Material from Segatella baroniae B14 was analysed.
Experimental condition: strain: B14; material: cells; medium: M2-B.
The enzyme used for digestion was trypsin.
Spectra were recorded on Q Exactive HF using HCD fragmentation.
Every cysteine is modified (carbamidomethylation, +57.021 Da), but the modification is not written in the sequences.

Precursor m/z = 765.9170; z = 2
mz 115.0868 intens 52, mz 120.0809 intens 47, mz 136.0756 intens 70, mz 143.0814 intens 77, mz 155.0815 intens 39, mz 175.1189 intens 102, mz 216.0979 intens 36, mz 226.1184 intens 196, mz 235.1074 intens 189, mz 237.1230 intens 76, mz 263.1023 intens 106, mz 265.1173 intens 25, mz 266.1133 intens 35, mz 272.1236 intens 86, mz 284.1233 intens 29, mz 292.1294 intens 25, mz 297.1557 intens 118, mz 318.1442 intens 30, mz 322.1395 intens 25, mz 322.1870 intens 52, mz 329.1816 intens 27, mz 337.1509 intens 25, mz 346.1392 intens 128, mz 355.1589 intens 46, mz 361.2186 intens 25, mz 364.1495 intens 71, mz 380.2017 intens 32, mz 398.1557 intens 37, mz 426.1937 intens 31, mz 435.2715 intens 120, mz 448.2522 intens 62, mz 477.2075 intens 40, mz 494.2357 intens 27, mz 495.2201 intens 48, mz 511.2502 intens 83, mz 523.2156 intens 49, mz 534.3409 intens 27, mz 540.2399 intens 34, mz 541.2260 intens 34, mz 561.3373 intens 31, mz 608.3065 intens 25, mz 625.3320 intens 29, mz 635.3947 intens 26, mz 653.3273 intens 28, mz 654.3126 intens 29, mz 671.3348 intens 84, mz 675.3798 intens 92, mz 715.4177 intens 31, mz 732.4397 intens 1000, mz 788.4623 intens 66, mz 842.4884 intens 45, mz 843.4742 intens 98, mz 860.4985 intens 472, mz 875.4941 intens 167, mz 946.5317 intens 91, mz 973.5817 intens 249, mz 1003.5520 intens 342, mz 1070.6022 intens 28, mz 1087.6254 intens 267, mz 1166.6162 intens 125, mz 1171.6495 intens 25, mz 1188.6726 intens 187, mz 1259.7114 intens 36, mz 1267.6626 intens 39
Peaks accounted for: a2 (115.0868) | immonium F (120.0809) | b2 (143.0814) | y1 (175.1189) | int. TN (216.0979) | int. QP (226.1184) | b3 (272.1236) | y2 (322.1870) | int. TNL (329.1816) | b5-H2O (426.1937) | y3 (435.2715) | y4 (534.3409) | b6-H2O (540.2399) | b6-NH3 (541.2260) | b7-H2O (653.3273) | b7-NH3 (654.3126) | b7 (671.3348) | y6-NH3 (715.4177) | y6 (732.4397) | y7-H2O (842.4884) | y7-NH3 (843.4742) | y7 (860.4985) | y8 (973.5817) | y9-NH3 (1070.6022) | y9 (1087.6254) | y10-NH3 (1171.6495) | y10 (1188.6726) | y11 (1259.7114)
Candidate sequences:
#1 AAT(fo)ATNLQPTVLFR, 80%
#2 (fo)-AATATNLQPTVLFR, 10%
From protein: Putative immunoreactive 43 kDa antigen PG32 (PBR_2501, D8DZE1)
Observed mass: 1529.819 Da